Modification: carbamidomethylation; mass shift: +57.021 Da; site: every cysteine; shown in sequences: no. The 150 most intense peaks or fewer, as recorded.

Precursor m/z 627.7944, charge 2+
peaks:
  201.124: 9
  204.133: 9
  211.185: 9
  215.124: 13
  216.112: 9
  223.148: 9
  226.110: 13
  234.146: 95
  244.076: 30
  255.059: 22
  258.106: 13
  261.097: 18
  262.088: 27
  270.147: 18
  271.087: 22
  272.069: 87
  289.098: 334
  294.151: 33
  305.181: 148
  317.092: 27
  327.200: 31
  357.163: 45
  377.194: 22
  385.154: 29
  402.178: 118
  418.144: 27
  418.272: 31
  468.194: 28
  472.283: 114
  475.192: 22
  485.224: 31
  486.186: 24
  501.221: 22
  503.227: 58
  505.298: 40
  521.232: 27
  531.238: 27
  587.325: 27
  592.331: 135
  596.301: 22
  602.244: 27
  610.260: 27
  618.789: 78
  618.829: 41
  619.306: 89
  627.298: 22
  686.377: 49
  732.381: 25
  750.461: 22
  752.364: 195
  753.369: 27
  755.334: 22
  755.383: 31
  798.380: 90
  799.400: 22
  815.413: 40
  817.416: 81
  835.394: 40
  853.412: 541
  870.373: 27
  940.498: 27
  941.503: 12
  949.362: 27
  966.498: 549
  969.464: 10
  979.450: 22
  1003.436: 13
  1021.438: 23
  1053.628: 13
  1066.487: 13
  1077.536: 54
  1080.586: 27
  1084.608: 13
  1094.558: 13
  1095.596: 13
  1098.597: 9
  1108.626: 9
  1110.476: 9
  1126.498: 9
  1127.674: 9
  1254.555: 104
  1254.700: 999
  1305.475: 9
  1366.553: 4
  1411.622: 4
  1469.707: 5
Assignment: CQLTCSSLASK [almost certain]
Theoretical neutral mass: 1253.5744 Da
Error: -0.1 ppm
Explained intensity: 51%
Cleavages seen: 9 of 10
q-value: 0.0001
Neutral mass: 1253.574 Da
Annotation: 966.498 y9, 853.412 y8, 289.098 b2, 752.364 y7, 305.181 y3, 592.331 y6, 402.178 b3, 234.146 y2, 272.069 b2-NH3, 618.789 p-H2O 2+, 503.227 b4, 1077.536 y10-NH3, 505.298 y5, 835.394 y8-H2O, 418.272 y4, 485.224 b4-H2O, 244.076 internal-TC-H2O, 385.154 b3-NH3, 262.088 internal-TC, 753.369 y7 iso1, 1021.438 b9, 271.087 b2-H2O, 1003.436 b9-H2O, 1094.558 y10, 201.124 internal-SL

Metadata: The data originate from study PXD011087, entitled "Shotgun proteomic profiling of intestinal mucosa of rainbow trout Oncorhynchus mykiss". Source species: Oncorhynchus mykiss. Digested with trypsin. The spectra were recorded on TripleTOF 5600.